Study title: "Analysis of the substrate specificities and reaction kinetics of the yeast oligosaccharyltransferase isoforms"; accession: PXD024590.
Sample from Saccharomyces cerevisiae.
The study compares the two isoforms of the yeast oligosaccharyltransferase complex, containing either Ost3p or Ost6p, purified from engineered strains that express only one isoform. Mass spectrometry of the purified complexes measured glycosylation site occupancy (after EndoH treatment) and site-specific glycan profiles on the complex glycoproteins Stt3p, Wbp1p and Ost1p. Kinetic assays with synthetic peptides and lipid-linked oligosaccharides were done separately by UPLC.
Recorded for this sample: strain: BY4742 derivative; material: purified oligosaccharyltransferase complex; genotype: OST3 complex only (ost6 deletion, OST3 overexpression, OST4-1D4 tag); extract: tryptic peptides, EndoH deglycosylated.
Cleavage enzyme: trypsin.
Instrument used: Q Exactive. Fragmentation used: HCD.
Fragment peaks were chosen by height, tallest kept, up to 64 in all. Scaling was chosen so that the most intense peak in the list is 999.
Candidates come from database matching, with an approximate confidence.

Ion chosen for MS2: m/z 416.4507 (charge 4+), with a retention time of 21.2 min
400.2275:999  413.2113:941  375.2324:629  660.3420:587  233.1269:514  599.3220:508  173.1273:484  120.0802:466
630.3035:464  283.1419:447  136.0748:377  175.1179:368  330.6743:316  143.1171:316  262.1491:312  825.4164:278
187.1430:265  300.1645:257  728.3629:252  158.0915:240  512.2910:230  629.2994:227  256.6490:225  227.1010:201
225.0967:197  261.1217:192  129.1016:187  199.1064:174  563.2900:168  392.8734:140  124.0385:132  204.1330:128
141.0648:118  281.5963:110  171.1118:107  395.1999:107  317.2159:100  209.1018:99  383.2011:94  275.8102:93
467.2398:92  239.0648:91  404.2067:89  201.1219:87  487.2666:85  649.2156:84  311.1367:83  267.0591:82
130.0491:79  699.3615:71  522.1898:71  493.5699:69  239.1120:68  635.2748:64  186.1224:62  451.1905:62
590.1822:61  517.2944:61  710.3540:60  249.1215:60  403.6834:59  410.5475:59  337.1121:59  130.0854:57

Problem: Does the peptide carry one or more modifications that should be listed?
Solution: No modifications to list.

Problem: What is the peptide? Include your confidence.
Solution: NADDAHTIPESHLSR, probability 99%

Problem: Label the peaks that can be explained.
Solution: 413.2113 = y7++, 375.2324 = y3, 599.3220 = y5, 175.1179 = y1, 262.1491 = y2, 825.4164 = y7, 300.1645 = y5++, 728.3629 = y6, 158.0915 = a2, 512.2910 = y4, 256.6490 = y4++, 392.8734 = y10+++, 275.8102 = y7+++, 404.2067 = y7-H2O++, 451.1905 = internal-PESH, 710.3540 = y6-H2O

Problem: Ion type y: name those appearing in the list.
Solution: y1, y2, y3, y4, y5, y6, y7 and y10.